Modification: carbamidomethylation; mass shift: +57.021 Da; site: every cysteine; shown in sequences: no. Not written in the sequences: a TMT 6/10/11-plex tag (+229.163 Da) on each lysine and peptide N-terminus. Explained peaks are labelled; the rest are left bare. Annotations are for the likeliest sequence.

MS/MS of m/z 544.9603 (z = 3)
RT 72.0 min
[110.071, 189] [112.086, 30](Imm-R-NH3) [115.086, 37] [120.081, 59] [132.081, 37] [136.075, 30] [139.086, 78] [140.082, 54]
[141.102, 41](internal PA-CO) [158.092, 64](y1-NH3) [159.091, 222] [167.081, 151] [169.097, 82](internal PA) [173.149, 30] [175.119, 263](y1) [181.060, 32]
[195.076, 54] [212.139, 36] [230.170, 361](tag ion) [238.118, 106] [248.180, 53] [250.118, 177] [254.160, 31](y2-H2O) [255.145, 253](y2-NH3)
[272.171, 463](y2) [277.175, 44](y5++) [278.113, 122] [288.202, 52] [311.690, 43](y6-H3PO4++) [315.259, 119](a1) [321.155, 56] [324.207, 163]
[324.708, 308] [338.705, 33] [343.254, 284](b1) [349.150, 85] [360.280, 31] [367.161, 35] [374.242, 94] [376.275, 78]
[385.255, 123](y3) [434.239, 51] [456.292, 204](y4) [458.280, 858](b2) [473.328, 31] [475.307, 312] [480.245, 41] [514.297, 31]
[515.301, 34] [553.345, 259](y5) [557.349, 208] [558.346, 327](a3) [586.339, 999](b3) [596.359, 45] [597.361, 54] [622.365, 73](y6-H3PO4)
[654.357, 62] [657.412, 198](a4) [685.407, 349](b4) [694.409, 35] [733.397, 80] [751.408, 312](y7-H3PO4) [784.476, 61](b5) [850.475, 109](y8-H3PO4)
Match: LDQVVES[Phospho]PAIPR [probable]
Error: +6.4 ppm; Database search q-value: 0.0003; Species: Homo sapiens; Precursor neutral mass: 1631.859 Da; Stretches of unproven order: E6-S7

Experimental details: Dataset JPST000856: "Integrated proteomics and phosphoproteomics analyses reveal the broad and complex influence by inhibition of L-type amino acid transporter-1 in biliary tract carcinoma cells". Derived from Homo sapiens. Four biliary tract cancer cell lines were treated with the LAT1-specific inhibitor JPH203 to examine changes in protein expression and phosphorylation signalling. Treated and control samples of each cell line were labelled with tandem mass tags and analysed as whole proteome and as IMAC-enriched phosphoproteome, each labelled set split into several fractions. Recorded for this sample: strain: HuCCT1; material: biliary tract cancer cells; extract: IMAC phosphopeptide enrichment. For digestion, trypsin was used. Spectrometer: Q Exactive.